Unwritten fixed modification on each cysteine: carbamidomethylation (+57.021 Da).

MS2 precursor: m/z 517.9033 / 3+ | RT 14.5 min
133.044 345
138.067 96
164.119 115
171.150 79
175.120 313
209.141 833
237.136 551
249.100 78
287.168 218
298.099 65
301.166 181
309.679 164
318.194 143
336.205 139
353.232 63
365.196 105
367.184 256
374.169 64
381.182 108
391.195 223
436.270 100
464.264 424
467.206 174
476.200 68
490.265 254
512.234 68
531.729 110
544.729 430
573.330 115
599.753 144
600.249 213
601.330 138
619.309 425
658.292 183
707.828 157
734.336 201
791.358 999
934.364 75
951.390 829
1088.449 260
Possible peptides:
#1 HVVQHCGDEVSER - 99%
Chemical formula: C62H98N22O23S
Calculated monoisotopic mass: 1550.6896 Da
Share of listed intensity explained: 89%
Bond coverage: 11 of 12
Protein: Protein purity of essence (LOC113494523, A0A7E5VK81)
Residues: 1586-1598
Residues the ladder does not order: S11-E12
Assignments:
Imm-C(cam)	133.04
y1	175.12
a2	209.14
b2	237.14
internal HC	298.10
b5^2	301.17
b3-H2O	318.19
b3	336.21
internal VQH	365.20
y3-NH3	374.17
b6^2	381.18
y3	391.20
a4	436.27
b4	464.26
b8^2	467.21
y8^2	476.20
y4	490.27
precursor-NH3^3	512.23
b9^2	531.73
y9^2	544.73
a5	573.33
y10-H2O^2	599.75
y10-NH3^2	600.25
b5	601.33
y5	619.31
y11^2	658.29
y12^2	707.83
y6	734.34
y7	791.36
y8-NH3	934.36
y8	951.39
y9	1088.45

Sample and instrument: Biological source: Trichoplusia ni. Experimental condition: strain: High Five cells; material: purified recombinant human UBR4/KCMF1/CALM1 complex with copurified insect proteins; extract: HisTrap affinity and size-exclusion purification. Protein cleavage by trypsin. The fragmentation method was HCD, and the measurements were made on Orbitrap Exploris 480.